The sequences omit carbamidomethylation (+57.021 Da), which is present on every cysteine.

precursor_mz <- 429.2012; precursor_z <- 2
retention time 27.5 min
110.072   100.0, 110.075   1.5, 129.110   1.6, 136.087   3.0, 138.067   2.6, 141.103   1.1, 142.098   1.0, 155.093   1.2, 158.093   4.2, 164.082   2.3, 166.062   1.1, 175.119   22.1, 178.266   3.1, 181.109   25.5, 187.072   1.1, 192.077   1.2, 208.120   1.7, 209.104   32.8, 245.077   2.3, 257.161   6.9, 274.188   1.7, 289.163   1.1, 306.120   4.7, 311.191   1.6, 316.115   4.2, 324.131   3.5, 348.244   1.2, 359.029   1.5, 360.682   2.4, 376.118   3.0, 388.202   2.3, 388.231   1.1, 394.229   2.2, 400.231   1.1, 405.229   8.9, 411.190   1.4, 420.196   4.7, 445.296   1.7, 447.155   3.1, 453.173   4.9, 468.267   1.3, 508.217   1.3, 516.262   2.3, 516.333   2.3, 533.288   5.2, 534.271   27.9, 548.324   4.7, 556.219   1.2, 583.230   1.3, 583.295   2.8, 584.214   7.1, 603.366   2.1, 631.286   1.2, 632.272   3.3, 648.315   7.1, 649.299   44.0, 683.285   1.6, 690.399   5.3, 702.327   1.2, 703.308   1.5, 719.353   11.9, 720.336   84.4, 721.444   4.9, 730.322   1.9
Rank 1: HADQ(+0.98)MVR (prob. 99%)
Elemental formula: C34H56N12O12S
Calculated mass: 856.3861 Da
Bonds covered: 6 of 6
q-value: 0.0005
From protein: Large ribosomal subunit protein uL1 (rplA, Q2K9M7)
Location: 52-58
Observed mass: 856.388 Da
Order not shown by the fragments: none
Assigned peaks:
110.072   100.0 <H immonium>, 110.075   1.5 <n/a>, 129.110   1.6 <n/a>, 136.087   3.0 <n/a>, 138.067   2.6 <n/a>, 141.103   1.1 <n/a>, 142.098   1.0 <n/a>, 155.093   1.2 <n/a>, 158.093   4.2 <y1-NH3>, 164.082   2.3 <n/a>, 166.062   1.1 <n/a>, 175.119   22.1 <y1>, 178.266   3.1 <n/a>, 181.109   25.5 <a2>, 187.072   1.1 <internal AD>, 192.077   1.2 <n/a>, 208.120   1.7 <n/a>, 209.104   32.8 <b2>, 245.077   2.3 <internal DQ(+0.98)>, 257.161   6.9 <y2-NH3>, 274.188   1.7 <y2>, 289.163   1.1 <n/a>, 306.120   4.7 <b3-H2O>, 311.191   1.6 <n/a>, 316.115   4.2 <internal ADQ(+0.98)>, 324.131   3.5 <b3>, 348.244   1.2 <n/a>, 359.029   1.5 <n/a>, 360.682   2.4 <n/a>, 376.118   3.0 <internal DQ(+0.98)M>, 388.202   2.3 <y3-NH3>, 388.231   1.1 <n/a>, 394.229   2.2 <n/a>, 400.231   1.1 <n/a>, 405.229   8.9 <y3>, 411.190   1.4 <n/a>, 420.196   4.7 <precursor-H2O²⁺>, 445.296   1.7 <n/a>, 447.155   3.1 <internal ADQ(+0.98)M>, 453.173   4.9 <b4>, 468.267   1.3 <n/a>, 508.217   1.3 <n/a>, 516.262   2.3 <y4-H2O>, 516.333   2.3 <n/a>, 533.288   5.2 <n/a>, 534.271   27.9 <y4>, 548.324   4.7 <n/a>, 556.219   1.2 <a5>, 583.230   1.3 <n/a>, 583.295   2.8 <n/a>, 584.214   7.1 <b5>, 603.366   2.1 <n/a>, 631.286   1.2 <y5-H2O>, 632.272   3.3 <y5-NH3>, 648.315   7.1 <n/a>, 649.299   44.0 <y5>, 683.285   1.6 <b6>, 690.399   5.3 <n/a>, 702.327   1.2 <y6-H2O>, 703.308   1.5 <y6-NH3>, 719.353   11.9 <n/a>, 720.336   84.4 <y6>, 721.444   4.9 <n/a>, 730.322   1.9 <n/a>

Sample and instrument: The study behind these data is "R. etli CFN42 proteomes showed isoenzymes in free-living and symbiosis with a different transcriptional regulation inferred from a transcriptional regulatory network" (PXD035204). Derived from Rhizobium etli CFN 42. Sample conditions: strain: CFN42; material: free-living cells; setting: free-living culture; time: 6 h growth; medium: minimal medium with ammonium chloride and succinate. Proteolysis: trypsin. Acquisition details: instrument LTQ, fragmentation HCD.